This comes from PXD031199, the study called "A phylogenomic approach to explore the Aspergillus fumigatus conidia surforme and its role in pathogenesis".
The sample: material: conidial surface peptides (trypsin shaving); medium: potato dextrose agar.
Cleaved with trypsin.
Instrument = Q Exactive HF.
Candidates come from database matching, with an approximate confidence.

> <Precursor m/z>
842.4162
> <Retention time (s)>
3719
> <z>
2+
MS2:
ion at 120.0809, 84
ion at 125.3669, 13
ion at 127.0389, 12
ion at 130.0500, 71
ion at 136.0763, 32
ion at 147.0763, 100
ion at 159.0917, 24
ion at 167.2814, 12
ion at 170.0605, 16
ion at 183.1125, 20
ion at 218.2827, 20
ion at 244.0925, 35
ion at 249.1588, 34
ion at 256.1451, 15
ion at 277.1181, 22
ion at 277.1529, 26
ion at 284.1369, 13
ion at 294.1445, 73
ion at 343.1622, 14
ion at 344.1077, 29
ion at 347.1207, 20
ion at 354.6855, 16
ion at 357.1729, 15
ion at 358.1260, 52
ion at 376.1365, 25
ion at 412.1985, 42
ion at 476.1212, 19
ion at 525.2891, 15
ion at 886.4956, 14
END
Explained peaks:
147.0763 → y1 +Q
294.1445 → y2 +F
244.0925 → b3 +GGE
343.1622 → b4 +V
130.0500 → y1-NH3
277.1181 → y2-NH3
120.0809 → imm(F)
Top candidate: GGEVLFDTSGSNLIFQ
Estimated confidence: 0.85
Modifications: none; Monoisotopic mass: 1682.8152 Da; Precursor mass error: +1.6 ppm; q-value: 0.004; Cleavage: one end was not made by the enzyme